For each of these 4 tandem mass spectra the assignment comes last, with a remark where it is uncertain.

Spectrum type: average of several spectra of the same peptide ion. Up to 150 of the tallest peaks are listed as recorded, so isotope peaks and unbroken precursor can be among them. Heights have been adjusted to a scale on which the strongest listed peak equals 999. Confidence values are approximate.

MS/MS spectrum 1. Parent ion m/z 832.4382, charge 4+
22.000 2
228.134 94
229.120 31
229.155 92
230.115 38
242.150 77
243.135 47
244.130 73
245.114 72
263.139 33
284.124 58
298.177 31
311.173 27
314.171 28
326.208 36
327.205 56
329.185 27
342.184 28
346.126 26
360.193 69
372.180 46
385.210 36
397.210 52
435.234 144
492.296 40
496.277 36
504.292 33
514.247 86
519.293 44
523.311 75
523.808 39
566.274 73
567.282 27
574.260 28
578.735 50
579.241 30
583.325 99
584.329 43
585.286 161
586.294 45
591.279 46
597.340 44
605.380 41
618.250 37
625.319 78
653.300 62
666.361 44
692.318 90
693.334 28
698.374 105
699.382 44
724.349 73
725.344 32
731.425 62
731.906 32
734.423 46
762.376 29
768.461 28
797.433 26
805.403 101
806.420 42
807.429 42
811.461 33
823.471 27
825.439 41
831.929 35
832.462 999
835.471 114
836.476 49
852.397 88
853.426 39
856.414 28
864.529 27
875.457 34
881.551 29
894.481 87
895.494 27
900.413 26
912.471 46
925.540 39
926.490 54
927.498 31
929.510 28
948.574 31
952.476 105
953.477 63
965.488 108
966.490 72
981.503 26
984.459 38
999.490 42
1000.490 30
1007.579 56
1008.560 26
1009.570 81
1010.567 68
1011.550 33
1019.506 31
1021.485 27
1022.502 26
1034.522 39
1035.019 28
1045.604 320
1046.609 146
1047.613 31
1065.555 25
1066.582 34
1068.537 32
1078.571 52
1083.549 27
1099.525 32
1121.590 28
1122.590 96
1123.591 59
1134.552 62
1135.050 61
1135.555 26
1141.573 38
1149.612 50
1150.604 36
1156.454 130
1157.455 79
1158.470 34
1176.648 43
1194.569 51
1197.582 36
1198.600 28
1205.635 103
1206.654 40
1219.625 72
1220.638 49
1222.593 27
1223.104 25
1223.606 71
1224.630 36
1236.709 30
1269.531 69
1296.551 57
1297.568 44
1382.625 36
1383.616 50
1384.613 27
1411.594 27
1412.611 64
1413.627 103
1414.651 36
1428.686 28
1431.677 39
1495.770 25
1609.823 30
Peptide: LNVLTLNLPPLRDC[Cysteinyl]PQDIM[Oxidation]PLTELFVAR
Certainty: 0.60
Lower-ranked matches: LNVLTLNLP[Oxidation]PLRDC[Cysteinyl]PQDIMPLTELFVAR 0.10; LNVLTLNLPP[Oxidation]LRDC[Cysteinyl]PQDIMPLTELFVAR 0.10; LNVLTLNLPPLRDC[Cysteinyl]P[Oxidation]QDIMPLTELFVAR 0.10
Too few site-determining ions to place the modification firmly.
Protein's organism: Escherichia coli
Matched peaks (top candidate): 228.13 b2, 327.21 b3, 492.30 y4, 523.31 y9++, 523.81 y9++ isotope, 605.38 y5, 734.42 y6, 768.46 b7, 835.47 y7, 836.48 y7 isotope, 864.53 b8-NH3, 881.55 b8, 1045.60 y9, 1046.61 y9 isotope, 1047.61 y9 2nd isotope, 1141.57 b19++, 1223.61 y20++

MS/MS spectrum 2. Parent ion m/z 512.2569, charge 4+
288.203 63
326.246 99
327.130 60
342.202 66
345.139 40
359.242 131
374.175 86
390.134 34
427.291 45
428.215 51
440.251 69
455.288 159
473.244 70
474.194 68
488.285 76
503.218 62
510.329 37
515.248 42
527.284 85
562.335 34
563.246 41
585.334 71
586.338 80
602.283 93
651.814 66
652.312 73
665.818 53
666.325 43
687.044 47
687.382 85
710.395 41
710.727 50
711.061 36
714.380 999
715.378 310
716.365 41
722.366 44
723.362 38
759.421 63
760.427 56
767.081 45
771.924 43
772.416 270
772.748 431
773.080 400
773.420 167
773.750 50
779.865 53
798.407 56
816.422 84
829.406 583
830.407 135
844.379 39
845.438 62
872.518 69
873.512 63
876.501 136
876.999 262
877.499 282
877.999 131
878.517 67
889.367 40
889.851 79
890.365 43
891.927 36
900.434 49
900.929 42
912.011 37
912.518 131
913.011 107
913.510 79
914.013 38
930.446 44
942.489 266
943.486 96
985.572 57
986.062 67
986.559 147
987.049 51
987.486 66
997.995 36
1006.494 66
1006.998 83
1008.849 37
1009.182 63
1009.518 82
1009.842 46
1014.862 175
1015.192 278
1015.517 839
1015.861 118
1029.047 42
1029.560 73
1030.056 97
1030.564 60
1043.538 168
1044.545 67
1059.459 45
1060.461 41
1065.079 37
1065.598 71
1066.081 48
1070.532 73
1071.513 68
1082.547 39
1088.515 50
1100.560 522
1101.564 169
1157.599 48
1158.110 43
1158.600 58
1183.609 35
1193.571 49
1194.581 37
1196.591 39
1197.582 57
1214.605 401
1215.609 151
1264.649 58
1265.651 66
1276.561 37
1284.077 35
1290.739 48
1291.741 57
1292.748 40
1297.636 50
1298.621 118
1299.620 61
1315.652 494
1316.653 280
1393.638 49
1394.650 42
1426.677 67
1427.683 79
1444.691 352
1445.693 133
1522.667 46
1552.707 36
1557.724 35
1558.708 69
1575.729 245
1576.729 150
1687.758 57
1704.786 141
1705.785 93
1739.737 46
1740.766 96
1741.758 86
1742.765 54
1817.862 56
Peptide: LVIEM[Oxidation]ETNGTIDPEEAIR
Certainty: 0.99
Lower-ranked matches: none close
Molecular formula: C86H144N22O33S
Matched intensity: 39%
Protein's organism: Escherichia coli
Stretches of unproven order: L1-I3, P13-E14, I17-R18
Matched peaks: 288.20 y2, 326.25 b3, 327.13 ETN-H2O internal, 342.20 VIE internal, 345.14 ETN internal, 359.24 y3, 427.29 a4, 455.29 b4, 488.29 y4, 714.38 y6, 715.38 y6 isotope, 829.41 y7, 830.41 y7 isotope, 942.49 y8, 943.49 y8 isotope, 1043.54 y9, 1044.55 y9 isotope, 1082.55 y10-H2O, 1100.56 y10, 1101.56 y10 isotope, 1196.59 y11-H2O, 1197.58 y11-NH3, 1214.61 y11, 1215.61 y11 isotope, 1297.64 y12-H2O, 1298.62 y12-NH3, 1299.62 y12-NH3 isotope, 1315.65 y12, 1316.65 y12 isotope, 1426.68 y13-H2O, 1427.68 y13-H2O isotope, 1444.69 y13, 1445.69 y13 isotope

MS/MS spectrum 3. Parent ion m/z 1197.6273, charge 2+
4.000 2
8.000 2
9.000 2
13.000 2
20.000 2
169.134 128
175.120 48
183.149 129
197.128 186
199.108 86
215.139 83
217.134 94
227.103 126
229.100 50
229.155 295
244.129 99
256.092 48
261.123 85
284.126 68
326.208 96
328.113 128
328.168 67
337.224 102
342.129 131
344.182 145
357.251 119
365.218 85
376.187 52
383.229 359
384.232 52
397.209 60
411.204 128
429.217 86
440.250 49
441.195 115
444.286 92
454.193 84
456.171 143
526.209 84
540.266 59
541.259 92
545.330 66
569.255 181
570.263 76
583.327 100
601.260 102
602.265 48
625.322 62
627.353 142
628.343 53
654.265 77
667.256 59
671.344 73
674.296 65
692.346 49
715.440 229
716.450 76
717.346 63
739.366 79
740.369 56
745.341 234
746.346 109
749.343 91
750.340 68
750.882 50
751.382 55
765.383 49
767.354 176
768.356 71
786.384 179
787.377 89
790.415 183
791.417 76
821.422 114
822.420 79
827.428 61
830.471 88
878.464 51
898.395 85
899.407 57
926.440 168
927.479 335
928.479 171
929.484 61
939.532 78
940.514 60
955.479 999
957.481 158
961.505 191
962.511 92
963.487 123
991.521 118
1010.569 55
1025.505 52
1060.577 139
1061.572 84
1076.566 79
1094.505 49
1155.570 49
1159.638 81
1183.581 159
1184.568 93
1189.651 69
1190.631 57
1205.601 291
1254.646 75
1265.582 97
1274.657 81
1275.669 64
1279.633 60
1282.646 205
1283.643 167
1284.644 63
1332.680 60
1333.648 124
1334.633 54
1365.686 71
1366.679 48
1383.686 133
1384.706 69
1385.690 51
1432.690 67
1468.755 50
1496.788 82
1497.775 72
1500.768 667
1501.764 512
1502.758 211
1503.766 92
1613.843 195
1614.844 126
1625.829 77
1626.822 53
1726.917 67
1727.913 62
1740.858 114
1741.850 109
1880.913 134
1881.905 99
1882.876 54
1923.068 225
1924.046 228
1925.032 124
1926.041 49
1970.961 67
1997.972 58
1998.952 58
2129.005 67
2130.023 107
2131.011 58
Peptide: DDQLPVILPEDVVMDGITSPIK
Certainty: 0.99
Lower-ranked matches: none close
Molecular formula: C106H176N24O36S
Matched intensity: 30%
Protein's organism: Escherichia coli
Stretches of unproven order: D1-L4, G16-I17, P20-K22
Matched peaks: 342.13 PED internal, 357.25 y3, 441.20 PEDV internal, 444.29 y4, 454.19 b4-H2O, 540.27 PEDVV internal, 541.26 a5, 545.33 y5, 569.26 b5, 570.26 b5 isotope, 715.44 y7, 716.45 y7 isotope, 750.88 y14++, 751.38 y14++ isotope, 830.47 y8, 961.51 y9, 962.51 y9 isotope, 991.52 b9, 1060.58 y10, 1061.57 y10 isotope, 1159.64 y11, 1274.66 y12, 1275.67 y12 isotope, 1385.69 y13-H2O, 1500.77 y14, 1501.76 y14 isotope, 1502.76 y14 2nd isotope, 1503.77 y14 3rd isotope, 1613.84 y15, 1614.84 y15 isotope, 1726.92 y16, 1727.91 y16 isotope, 1923.07 y18, 1924.05 y18 isotope, 1925.03 y18 2nd isotope, 1926.04 y18 3rd isotope

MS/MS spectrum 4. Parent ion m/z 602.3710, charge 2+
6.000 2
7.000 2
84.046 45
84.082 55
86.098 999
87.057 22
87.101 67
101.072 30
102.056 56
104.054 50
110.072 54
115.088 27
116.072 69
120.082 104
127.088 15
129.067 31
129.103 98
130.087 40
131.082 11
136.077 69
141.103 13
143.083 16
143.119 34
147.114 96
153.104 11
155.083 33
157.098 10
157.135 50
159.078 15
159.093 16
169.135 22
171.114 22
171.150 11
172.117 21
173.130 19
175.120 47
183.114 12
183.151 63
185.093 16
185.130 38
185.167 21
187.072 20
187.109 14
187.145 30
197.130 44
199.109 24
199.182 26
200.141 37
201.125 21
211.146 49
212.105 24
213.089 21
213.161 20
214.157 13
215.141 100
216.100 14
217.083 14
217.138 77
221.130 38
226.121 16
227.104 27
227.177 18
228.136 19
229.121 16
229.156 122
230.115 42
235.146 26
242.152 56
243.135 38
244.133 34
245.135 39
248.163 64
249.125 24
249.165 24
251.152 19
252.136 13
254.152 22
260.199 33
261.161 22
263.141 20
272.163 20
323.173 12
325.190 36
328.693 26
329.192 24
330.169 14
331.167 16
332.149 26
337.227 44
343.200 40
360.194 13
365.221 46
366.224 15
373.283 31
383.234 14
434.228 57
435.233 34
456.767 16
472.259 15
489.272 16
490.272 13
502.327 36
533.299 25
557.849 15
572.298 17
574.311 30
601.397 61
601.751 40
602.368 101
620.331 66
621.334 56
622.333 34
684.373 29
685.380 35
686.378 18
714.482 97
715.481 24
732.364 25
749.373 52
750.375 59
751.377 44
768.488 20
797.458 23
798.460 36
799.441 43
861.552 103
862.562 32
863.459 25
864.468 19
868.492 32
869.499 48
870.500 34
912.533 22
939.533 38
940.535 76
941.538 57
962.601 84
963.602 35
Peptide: AGLTFLVD[Methyl]LIK
Certainty: 0.99
Lower-ranked matches: none close
Molecular formula: C58H98N12O15
Matched intensity: 40%
Protein's organism: Escherichia coli
Stretches of unproven order: A1-G2, L6-V7
Matched peaks: 84.08 imm. K-NH3, 86.10 imm. L/I, 87.10 imm. L/I isotope, 101.07 a2, 120.08 imm. F, 129.07 b2, 129.10 y1-H2O, 130.09 y1-NH3, 147.11 y1, 214.16 a3, 242.15 b3, 254.15 GLT-H2O internal, 260.20 y2, 272.16 GLT internal, 325.19 b4-H2O, 343.20 b4, 373.28 y3, 472.26 b5-H2O, 489.27 FLVD[Methyl] internal, 502.33 y4, 557.85 y10-H2O++, 602.37 prec++, 714.48 y6, 715.48 y6 isotope, 861.55 y7, 862.56 y7 isotope, 962.60 y8, 963.60 y8 isotope

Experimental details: The material is from Escherichia coli. Fragmentation technique: HCD.